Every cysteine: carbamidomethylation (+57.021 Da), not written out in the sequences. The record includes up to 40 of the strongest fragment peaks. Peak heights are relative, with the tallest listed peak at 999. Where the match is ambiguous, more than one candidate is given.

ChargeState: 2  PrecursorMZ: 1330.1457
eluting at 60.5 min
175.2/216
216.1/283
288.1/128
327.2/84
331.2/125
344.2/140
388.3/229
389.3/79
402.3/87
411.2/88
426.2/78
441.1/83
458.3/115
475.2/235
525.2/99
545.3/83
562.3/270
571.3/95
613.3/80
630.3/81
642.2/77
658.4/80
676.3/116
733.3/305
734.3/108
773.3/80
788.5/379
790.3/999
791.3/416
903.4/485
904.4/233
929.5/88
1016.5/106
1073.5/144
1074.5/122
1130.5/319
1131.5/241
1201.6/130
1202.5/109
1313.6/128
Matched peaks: 175.2 is y1, 216.1 is b2, 327.2 is b3-NH3, 331.2 is y3, 344.2 is b3, 388.3 is y4, 389.3 is y4+i, 458.3 is y5-NH3, 475.2 is y5, 545.3 is b6, 562.3 is y6, 630.3 is a7, 658.4 is b7, 676.3 is y7, 733.3 is y8, 734.3 is y8+i, 773.3 is y9-NH3, 790.3 is y9, 791.3 is y9+i, 903.4 is y10, 904.4 is y10+i, 1016.5 is y11, 1073.5 is y12, 1074.5 is y12+i, 1130.5 is y13, 1131.5 is y13+i, 1201.6 is y14, 1202.5 is y14+i
Best match: SQQSGGLGGSGGLGGGSNAGGLLGGNSSGGVR (confident, 99%)
Molecular formula: C104H175N39O43; Intensity explained: 81%; Residues whose order the peaks leave open: S1-Q2, S4-G6, G8-N18, G30-V31

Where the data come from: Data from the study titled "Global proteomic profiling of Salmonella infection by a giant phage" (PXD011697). Species sampled: Salmonella phage SPN3US. Sample conditions: material: cells; medium: M9CA medium with glucose. The peptides result from digestion with trypsin. Mass spectrometer: Orbitrap Fusion Lumos. Fragment masses are of low resolution, good to about 0.5 m/z.